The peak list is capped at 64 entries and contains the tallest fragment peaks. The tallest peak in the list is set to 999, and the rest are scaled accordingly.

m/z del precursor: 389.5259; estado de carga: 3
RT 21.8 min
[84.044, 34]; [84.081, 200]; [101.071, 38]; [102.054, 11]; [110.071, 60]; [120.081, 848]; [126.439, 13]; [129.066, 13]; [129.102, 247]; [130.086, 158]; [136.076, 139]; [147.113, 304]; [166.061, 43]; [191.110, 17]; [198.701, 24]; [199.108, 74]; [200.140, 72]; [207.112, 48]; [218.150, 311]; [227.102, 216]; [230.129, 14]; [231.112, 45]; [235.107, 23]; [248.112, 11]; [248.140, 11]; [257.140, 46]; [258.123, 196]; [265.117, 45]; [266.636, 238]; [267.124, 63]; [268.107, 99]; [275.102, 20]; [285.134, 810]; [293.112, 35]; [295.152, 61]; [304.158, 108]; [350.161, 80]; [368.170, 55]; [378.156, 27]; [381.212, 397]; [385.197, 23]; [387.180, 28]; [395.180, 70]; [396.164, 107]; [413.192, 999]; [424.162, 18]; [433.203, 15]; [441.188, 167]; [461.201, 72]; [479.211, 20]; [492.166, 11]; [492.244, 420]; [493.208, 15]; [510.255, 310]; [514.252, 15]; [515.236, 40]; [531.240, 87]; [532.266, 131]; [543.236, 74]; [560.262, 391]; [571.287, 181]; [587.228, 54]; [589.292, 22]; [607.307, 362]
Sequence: FHQFPEYAK
Posterior probability: 0.99
Also possible: none in contention
Chemical formula: C57H75N13O14
Precursor error: +0.2 ppm
Share of listed intensity explained: 83%
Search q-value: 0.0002
Taxon: Sordaria macrospora
Measured neutral mass: 1165.556 Da
Stretches of unproven order: F1-H2
Annotation:
84.044  imm(E-H2O)
84.081  imm(K-NH3)
101.071  imm(Q)
102.054  imm(E)
110.071  imm(H)
120.081  imm(F)
129.102  y1-H2O
130.086  y1-NH3
136.076  imm(Y)
147.113  y1
191.110  y3^2
199.108  int PE-CO
200.140  y2-H2O
207.112  int YA-CO
218.150  y2
227.102  int PE
235.107  int YA
257.140  a2
265.117  int EY-CO
267.124  b2-H2O
275.102  int EY-H2O
285.134  b2
293.112  int EY
295.152  y5-H2O^2
304.158  y5^2
381.212  y3
385.197  a3
395.180  b3-H2O
396.164  b3-NH3
413.192  b3
433.203  y7-NH3^2
461.201  int PEYA
492.244  y4-H2O
510.255  y4
532.266  a4
543.236  b4-NH3
560.262  b4
589.292  y5-H2O
607.307  y5

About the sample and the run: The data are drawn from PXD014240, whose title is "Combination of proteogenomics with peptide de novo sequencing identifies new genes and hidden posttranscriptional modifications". The sample originates from Sordaria macrospora. Recorded for this sample: strain: R19027 (wild type); genotype: wild type; genome: PRJNA391581; material: mycelium; time: 7 days; medium: BMM liquid medium; method: trypsin digestion, pH 8. The peptides result from digestion with trypsin.